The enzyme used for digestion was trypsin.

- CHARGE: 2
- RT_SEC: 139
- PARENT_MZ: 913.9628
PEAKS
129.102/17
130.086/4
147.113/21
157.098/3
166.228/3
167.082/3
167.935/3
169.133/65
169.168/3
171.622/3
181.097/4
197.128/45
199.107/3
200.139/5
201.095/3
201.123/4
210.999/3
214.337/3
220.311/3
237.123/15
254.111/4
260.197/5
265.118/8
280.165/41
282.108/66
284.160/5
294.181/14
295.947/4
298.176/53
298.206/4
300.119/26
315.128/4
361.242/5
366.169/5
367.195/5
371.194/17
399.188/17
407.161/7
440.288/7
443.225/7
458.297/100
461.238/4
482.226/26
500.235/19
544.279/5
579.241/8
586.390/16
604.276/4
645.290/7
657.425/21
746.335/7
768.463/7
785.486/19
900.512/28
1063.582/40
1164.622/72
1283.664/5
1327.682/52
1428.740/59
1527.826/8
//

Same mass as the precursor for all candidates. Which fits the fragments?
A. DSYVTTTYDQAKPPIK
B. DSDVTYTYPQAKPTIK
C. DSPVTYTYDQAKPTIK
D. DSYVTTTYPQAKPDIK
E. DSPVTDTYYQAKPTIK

Option C: DSPVTYTYDQAKPTIK. Ion matches (b and y): 2 for A, 7 for B, 15 for C, 2 for D and 13 for E.

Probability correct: 0.99
Explained peaks:
| m/z | ion |
|---|---|
| 458.30 | y4 |
| 1164.62 | y10 |
| 282.11 | b3-18 |
| 169.13 | internal PV-28 |
| 1428.74 | y12 |
| 298.18 | internal PVT |
| 1327.68 | y11 |
| 197.13 | internal PV |
| 280.17 | internal PVT-18 |
| 1063.58 | y9 |
| 900.51 | y8 |
| 482.23 | b5-18 |
| 300.12 | b3 |
| 147.11 | y1 |
| 657.43 | y6 |
| 500.24 | b5 |
| 785.49 | y7 |
| 371.19 | a4 |
| 399.19 | b4 |
| 129.10 | y1-18 |
| 586.39 | y5 |
| 237.12 | internal TY-28 |
| 265.12 | internal TY |
| 440.29 | y4-18 |
| 645.29 | b6-18 |
| 746.34 | b7-18 |
| 768.46 | y7-17 |
| 443.23 | internal DQAK |
| 284.16 | internal SPV |
| 260.20 | y2 |
| 200.14 | internal AK |
| 361.24 | y3 |
| 461.24 | internal PVTY |
| 130.09 | y1-17 |
| 181.10 | internal PT-18 |
| 315.13 | internal DQA |
| 201.12 | internal VT |
| 199.11 | internal PT |